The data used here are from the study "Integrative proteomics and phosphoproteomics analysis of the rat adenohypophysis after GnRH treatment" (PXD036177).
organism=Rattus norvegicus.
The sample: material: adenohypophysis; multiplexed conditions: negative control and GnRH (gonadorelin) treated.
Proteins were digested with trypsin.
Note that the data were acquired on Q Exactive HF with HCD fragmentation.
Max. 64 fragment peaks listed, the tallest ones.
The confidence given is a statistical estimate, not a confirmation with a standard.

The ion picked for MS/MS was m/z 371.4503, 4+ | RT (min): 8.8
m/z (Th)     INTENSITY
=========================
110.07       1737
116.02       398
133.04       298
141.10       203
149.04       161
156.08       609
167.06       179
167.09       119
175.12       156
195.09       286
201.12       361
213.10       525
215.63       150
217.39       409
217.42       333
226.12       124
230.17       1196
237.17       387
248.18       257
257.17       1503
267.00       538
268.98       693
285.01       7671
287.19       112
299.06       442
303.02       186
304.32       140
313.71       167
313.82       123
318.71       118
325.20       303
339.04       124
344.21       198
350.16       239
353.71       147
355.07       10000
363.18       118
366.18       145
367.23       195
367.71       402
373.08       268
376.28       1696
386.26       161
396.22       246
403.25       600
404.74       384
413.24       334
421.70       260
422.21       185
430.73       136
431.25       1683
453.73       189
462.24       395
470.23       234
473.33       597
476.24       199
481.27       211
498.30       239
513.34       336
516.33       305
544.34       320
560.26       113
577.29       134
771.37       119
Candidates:
#1 (+229.16)-GGSLPAGHQVHGH (confident)
Formula: C61[13C]4H100N21[15N]O18
Precursor mass error: +2.0 ppm
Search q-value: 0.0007
From protein: Heparan sulfate proteoglycan 2 (Hspg2, F1LTJ5)
Protein's organism: Rattus norvegicus
Assigned peaks:
110.07 imm(H)
156.08 y1
195.09 y2-H2O
213.10 y2
230.17 intact tag
287.19 b1
313.82 y9+++
344.21 b2
350.16 y3
403.25 a3
413.24 b3-H2O
421.70 y8++
431.25 b3
470.23 y9++
516.33 a4
544.34 b4
560.26 y5-NH3
577.29 y5
771.37 y7